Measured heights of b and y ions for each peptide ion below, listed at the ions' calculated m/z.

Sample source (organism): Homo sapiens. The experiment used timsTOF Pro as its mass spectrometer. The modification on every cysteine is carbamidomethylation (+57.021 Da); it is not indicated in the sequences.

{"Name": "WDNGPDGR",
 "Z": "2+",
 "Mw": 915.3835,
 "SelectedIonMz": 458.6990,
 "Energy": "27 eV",
 "mz_array": [232.140,302.114,444.220,501.242,615.284,730.311,742.279],
 "intensity_array": [100.0,36.7,24.5,20.0,34.3,45.7,26.5],
 "label": ["y2","b2","y4","y5","y6","y7","b7"]}

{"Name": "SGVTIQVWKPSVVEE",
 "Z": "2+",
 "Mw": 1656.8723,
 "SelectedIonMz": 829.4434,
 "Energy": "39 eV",
 "mz_array": [345.177,376.171,586.320,659.325,685.388,787.420,871.467,973.499,1072.567,1200.626,1282.715,1313.710,1381.784],
 "intensity_array": [39.4,100.0,57.9,55.1,41.7,28.7,33.3,25.5,28.7,9.3,32.4,17.1,21.3],
 "label": ["b4","y3","b6","y6","b7","y7","b8","y8","y9","y10","b12","y11","b13"]}

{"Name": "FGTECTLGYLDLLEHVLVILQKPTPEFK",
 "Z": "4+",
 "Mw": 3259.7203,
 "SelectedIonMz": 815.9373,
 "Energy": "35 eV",
 "mz_array": [306.145,359.692,520.277,718.377,809.350,846.472,866.371,889.514,946.056,1087.615,1200.699,1208.135],
 "intensity_array": [73.2,100.0,68.3,93.5,39.8,58.5,51.2,54.5,67.5,19.5,58.5,56.9],
 "label": ["b3","y6²⁺","y4","y6","b7","y7","b8","y15²⁺","y16²⁺","y9","y10","b21²⁺"]}

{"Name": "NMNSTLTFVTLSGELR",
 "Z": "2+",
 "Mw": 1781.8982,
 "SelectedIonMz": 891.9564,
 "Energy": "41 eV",
 "mz_array": [246.091,288.203,360.134,417.246,447.166,474.267,548.213,561.299,661.297,674.383,762.345,775.431,874.499,909.413,1008.482,1021.568,1122.615,1222.614,1235.699,1309.646,1336.747,1423.779,1537.822],
 "intensity_array": [37.4,10.2,18.1,20.9,45.7,29.9,55.5,51.6,46.9,42.9,24.4,81.5,22.4,45.7,31.9,37.0,100.0,22.8,40.2,8.7,28.7,19.7,34.6],
 "label": ["b2","y2","b3","y3","b4","y4","b5","y5","b6","y6","b7","y7","y8","b8","b9","y9","y10","b11","y11","b12","y12","y13","y14"]}